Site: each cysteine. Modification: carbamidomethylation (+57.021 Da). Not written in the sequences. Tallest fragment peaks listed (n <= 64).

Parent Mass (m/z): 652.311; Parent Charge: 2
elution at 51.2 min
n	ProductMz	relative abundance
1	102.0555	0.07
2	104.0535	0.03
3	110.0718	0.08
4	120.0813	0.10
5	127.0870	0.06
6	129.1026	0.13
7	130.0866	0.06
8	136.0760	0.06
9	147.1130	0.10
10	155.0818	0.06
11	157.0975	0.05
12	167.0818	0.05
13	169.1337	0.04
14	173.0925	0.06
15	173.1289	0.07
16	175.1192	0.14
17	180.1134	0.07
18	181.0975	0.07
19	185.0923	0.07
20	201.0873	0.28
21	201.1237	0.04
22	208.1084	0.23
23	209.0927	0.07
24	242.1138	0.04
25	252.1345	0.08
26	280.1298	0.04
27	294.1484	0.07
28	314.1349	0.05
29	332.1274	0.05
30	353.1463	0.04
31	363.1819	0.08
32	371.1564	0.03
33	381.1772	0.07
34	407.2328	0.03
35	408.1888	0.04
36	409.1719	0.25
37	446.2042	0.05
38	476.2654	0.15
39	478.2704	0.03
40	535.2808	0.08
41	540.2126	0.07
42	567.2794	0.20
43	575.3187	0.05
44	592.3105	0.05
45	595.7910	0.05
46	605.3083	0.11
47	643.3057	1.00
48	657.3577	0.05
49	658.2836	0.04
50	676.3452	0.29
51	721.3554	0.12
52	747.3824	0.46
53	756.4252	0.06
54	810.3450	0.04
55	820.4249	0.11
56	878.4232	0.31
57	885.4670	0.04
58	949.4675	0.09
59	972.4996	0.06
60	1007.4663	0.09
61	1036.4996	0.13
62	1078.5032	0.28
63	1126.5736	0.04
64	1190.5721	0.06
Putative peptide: QPAEMAAELGMR
How sure: 0.99
Alternatives: -
Modifications: none | Calculated mass: 1302.6060 Da | Share of listed intensity explained: 60% | Bond coverage: 9 of 11 | Protein: Pleckstrin homology domain-containing family J member 1 (PLEKHJ1, Q9NW61) | Species: Homo sapiens | Order taken from the database: Q1-P2, G10-M11
Fragment annotation: imm. E 102.0555; imm. M 104.0535; int(AE-CO) 173.0925; y1 175.1192; int(AE) 201.0873; b2-H2O 208.1084; b2-NH3 209.0927; b3-NH3 280.1298; int(AEM) 332.1274; y3 363.1819; b4-H2O 408.1888; b4-NH3 409.1719; y4 476.2654; b5-NH3 540.2126; y5 605.3083; p-H2O++ 643.3057; y6 676.3452; y7 747.3824; b8-H2O 810.3450; y8 878.4232; y9 1007.4663; y10 1078.5032

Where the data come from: Taxonomy: Homo sapiens. Cleavage enzyme: trypsin. Fragmented using HCD.